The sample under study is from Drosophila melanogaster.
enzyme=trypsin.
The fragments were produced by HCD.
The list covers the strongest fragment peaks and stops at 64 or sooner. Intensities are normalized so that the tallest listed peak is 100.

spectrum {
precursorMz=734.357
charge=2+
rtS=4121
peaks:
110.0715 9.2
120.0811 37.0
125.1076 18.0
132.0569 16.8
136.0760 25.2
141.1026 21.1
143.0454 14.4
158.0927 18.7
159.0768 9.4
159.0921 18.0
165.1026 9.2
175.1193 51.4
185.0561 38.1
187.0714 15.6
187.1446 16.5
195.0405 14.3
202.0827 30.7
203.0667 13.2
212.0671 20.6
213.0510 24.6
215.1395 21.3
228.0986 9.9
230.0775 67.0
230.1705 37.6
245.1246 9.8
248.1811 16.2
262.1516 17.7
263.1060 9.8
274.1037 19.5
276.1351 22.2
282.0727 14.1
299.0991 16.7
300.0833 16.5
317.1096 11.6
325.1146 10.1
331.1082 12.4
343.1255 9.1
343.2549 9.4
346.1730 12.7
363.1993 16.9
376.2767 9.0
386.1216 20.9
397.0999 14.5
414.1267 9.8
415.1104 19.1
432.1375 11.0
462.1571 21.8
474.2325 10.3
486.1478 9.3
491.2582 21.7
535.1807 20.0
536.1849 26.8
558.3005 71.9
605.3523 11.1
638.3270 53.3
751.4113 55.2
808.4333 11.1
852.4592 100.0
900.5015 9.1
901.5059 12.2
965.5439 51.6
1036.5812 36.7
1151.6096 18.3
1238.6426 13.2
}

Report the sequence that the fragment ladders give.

For precursor m/z 734.357 and charge 2+: neutral mass 1466.699 Da.

We read the y series from the C-terminus, starting from water plus a proton (19.018):
y1 175.1193: +156.1015 = R
y2 262.1516: +87.0323 = S
y3 363.1993: +101.0477 = T
y4 491.2582: +128.0589 = Q
y5 638.3270: +147.0688 = F
y6 751.4113: +113.0843 = L/I
y7 852.4592: +101.0479 = T
y8 965.5439: +113.0847 = L/I
y9 1036.5812: +71.0373 = A
y10 1151.6096: +115.0284 = D
y11 1238.6426: +87.0330 = S
End of the y ladder to MH+: 229.06 = possibly D + N (order not shown)

b-ion series, N-terminus onward, starting at 1.007 (a proton):
b2 230.0775: +229.0702 = possibly D + N (order not shown)
b3 317.1096: +87.0321 = S
b4 432.1375: +115.0279 = D

Sequence with mass gaps: <229.0702>SDALTLFQTSR. L = Leu or Ile.

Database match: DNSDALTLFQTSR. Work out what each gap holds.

229.0702: DN, 229.070 by calculation
Its calculated mass is 1466.700 Da, and the precursor gives 1466.699.

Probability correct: 0.99
Peaks accounted for: 120.08 = immonium F | 158.09 = y1-NH3 | 159.08 = int. DA-CO | 175.12 = y1 | 185.06 = int. SD-H2O | 187.07 = int. DA | 187.14 = int. LT-CO | 202.08 = a2 | 203.07 = int. SD | 212.07 = b2-H2O | 213.05 = b2-NH3 | 215.14 = int. LT | 230.08 = b2 | 245.12 = y2-NH3 | 262.15 = y2 | 274.10 = int. SDA | 276.14 = int. FQ | 299.10 = b3-H2O | 300.08 = b3-NH3 | 317.11 = b3 | 346.17 = y3-NH3 | 363.20 = y3 | 414.13 = b4-H2O | 415.11 = b4-NH3 | 432.14 = b4 | 474.23 = y4-NH3 | 486.15 = b5-NH3 | 491.26 = y4 | 638.33 = y5 | 751.41 = y6 | 852.46 = y7 | 965.54 = y8 | 1036.58 = y9 | 1151.61 = y10 | 1238.64 = y11